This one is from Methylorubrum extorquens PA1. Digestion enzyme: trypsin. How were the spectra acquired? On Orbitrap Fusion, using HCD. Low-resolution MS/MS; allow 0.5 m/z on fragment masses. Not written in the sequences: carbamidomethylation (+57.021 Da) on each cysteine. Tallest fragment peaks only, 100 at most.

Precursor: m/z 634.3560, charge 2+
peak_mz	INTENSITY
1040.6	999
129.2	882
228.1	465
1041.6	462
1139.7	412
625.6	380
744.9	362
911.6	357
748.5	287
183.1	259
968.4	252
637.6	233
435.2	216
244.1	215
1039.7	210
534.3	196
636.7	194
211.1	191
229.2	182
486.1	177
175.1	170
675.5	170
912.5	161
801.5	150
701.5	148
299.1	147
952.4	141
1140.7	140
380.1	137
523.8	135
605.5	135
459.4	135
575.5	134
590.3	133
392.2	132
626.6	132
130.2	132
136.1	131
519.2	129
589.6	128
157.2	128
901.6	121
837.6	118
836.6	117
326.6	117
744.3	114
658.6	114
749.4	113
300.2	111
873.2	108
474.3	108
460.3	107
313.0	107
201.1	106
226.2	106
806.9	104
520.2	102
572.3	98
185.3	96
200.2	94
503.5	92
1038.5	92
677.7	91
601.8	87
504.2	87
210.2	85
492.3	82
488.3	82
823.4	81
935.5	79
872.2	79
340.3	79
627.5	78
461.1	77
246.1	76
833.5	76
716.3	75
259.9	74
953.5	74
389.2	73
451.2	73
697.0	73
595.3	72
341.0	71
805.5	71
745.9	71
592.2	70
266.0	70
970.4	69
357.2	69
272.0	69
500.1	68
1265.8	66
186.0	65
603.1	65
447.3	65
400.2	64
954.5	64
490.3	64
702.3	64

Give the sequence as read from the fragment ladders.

The 2+ precursor at m/z 634.3560 corresponds to a neutral mass of 1266.697 Da.

y series, reading in from the C-terminus, initial value water plus a proton (19.018):
y1 175.1: +156.1 = R
y3 435.2: +260.1 = a gap consistent with E + M, or F + L/I, or L/I + M(+15.99), or P + Y
y4 534.3: +99.1 = V
y6 748.5: +214.2 = a gap consistent with D + V, or L/I + T
y7 911.6: +163.1 = Y
y8 1040.6: +129.0 = E
y9 1139.7: +99.1 = V
From the end of the y ladder to the whole peptide (MH+): 128.0 = K/Q

The b-ion series, read from the N-terminus, with a start of 1.007 (one proton):
b2 228.1: +227.1 = a gap consistent with A + R, or K/Q + V, or L/I + N
b3 357.2: +129.1 = E
b? 833.5: +476.3 = an unread stretch
From the last b ion to the whole peptide (MH+ - H2O): 416.2 = an unread stretch

Partial sequence: (K/Q)VEY<gap 214.2>V<gap 260.1>R.

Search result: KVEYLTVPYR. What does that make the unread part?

214.2 = LT (calculated 214.132)
260.1 = PY (calculated 260.116)
The whole peptide comes to 1266.697 Da, against 1266.697 measured.

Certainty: almost certain, 99%
Fragment matches:
1040.6,y8
228.1,b2
1041.6,y8 iso1
1139.7,y9
625.6,p-H2O++
911.6,y7
748.5,y6
435.2,y3
534.3,y4
211.1,b2-NH3
175.1,y1
1140.7,y9 iso1
136.1,imm(Y)
157.2,y1-H2O
749.4,y6 iso1
200.2,a2
210.2,b2-H2O
492.3,a4
340.3,b3-NH3
833.5,b7
805.5,a7
357.2,b3
447.3,y7-H2O++